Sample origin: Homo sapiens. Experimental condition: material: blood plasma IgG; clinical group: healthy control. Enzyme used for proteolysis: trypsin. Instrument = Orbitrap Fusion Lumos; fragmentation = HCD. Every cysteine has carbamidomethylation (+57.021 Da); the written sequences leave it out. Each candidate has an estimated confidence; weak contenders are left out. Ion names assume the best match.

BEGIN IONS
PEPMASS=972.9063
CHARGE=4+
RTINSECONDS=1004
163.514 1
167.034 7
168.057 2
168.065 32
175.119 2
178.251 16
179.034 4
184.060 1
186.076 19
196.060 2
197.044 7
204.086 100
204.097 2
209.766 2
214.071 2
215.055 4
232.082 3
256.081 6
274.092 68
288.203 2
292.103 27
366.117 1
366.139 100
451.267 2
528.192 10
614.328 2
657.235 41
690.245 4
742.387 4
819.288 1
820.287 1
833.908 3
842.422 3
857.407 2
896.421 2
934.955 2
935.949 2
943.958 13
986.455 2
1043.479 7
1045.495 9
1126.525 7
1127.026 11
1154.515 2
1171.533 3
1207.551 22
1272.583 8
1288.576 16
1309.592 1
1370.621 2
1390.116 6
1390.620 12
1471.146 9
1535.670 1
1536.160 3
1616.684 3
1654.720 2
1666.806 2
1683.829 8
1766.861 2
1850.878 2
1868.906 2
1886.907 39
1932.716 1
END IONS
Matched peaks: 175.119 y(1); 288.203 y(2); 451.267 y(3); 614.328 y(4); 742.387 y(5); 857.407 y(6); 986.455 y(7); 1043.479 y(8); 1171.533 y(9); 1272.583 y(10); 1154.515 y(9)-17; 168.065 ox HexNAc-2H2O; 186.076 ox HexNAc-H2O; 204.086 ox HexNAc; 274.092 ox NeuAc-H2O; 292.103 ox NeuAc; 366.139 ox HexHexNAc; 528.192 ox Hex2HexNAc; 657.235 ox HexHexNAcNeuAc; 842.422 Y0^2+; 943.958 Y1^2+; 1045.495 Y2^2+; 1126.525 Y3^2+; 1207.551 Y4^2+; 1288.576 Y5^2+; 1683.829 Y0; 1886.907 Y1; 1127.026 Y3^2+ iso1
Ranked matches:
* LAN(HexNAc4Hex5NeuAc2)LTQGEDQYYLR (prob. 0.90)
Chemical formula: C158H250N26O86
Calculated monoisotopic mass: 3887.5988 Da
Mass error: -0.7 ppm
Explained intensity: 82%
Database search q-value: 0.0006
Observed mass: 3887.596 Da